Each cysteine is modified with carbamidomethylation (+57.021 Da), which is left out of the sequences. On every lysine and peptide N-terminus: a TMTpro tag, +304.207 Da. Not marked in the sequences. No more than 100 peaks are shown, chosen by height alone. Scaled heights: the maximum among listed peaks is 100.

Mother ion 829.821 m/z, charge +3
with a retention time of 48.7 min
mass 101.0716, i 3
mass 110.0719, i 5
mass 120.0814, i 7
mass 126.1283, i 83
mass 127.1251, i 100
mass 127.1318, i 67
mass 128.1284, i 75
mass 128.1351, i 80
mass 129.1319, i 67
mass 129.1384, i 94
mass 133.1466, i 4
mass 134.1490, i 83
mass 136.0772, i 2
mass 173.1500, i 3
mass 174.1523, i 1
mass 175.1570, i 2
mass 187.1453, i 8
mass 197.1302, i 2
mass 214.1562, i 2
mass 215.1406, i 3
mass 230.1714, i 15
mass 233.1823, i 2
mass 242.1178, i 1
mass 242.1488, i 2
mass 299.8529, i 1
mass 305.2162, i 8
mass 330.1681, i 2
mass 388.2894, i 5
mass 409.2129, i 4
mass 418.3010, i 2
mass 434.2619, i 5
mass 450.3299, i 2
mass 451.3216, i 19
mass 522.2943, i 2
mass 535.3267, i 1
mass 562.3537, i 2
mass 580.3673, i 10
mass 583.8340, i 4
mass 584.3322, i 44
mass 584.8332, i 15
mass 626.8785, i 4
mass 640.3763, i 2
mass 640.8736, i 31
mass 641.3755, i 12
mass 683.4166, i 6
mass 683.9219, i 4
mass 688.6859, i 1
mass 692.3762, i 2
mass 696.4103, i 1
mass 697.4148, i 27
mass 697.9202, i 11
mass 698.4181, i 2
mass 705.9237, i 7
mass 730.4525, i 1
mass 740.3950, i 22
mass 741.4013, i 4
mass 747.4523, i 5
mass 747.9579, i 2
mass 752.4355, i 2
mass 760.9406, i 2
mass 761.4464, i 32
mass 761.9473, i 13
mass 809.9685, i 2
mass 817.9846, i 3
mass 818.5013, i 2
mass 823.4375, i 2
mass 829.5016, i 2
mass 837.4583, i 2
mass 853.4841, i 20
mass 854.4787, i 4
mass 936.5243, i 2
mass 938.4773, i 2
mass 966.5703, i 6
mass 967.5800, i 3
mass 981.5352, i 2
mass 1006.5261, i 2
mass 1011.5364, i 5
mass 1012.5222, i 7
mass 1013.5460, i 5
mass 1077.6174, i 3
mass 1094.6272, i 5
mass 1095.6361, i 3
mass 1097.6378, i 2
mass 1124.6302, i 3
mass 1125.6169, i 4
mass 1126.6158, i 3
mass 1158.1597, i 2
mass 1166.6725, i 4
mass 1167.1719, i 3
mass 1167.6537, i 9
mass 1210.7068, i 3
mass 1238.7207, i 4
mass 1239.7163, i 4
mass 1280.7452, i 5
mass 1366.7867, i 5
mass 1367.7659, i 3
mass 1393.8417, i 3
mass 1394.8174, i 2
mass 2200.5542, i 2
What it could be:
1) EKGEDLIQILCEK, probability 99%
Modifications: only the fixed ones | Monoisotopic mass: 2486.4236 Da | Matched intensity: 83% | Cleavages seen: 10 of 12 | Protein match: Hematopoietic progenitor cell antigen CD34 (Cd34, Q64314) | Position in protein: 202-214 | Observed mass: 2486.441 Da
Identified fragments: 101.07 (immonium Q), 126.13 (reporter ion), 127.13 (reporter ion), 127.13 (reporter ion), 128.13 (reporter ion), 128.14 (reporter ion), 129.13 (reporter ion), 129.14 (reporter ion), 133.15 (reporter ion), 134.15 (reporter ion), 305.22 (tag ion), 434.26 (b1), 451.32 (y1), 522.29 (y10³⁺), 562.35 (y2-H2O), 580.37 (y2), 584.33 (b5²⁺), 584.83 (b5²⁺ isotope), 640.87 (b6²⁺), 641.38 (b6²⁺ isotope), 697.41 (b7²⁺), 697.92 (b7²⁺ isotope), 698.42 (b7²⁺ 2nd isotope), 740.40 (y3), 741.40 (y3 isotope), 752.44 (b8-H2O²⁺), 761.45 (b8²⁺), 761.95 (b8²⁺ isotope), 817.98 (b9²⁺), 853.48 (y4), 966.57 (y5), 967.58 (y5 isotope), 1077.62 (y6-NH3), 1094.63 (y6), 1095.64 (y6 isotope), 1167.65 (b5), 1280.75 (b6), 1393.84 (b7)

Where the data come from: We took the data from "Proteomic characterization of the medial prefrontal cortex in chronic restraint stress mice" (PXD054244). The material is from Mus musculus. Conditions of this sample: material: medial prefrontal cortex. Protease for the digest: trypsin. Spectra were acquired on Orbitrap Fusion Lumos.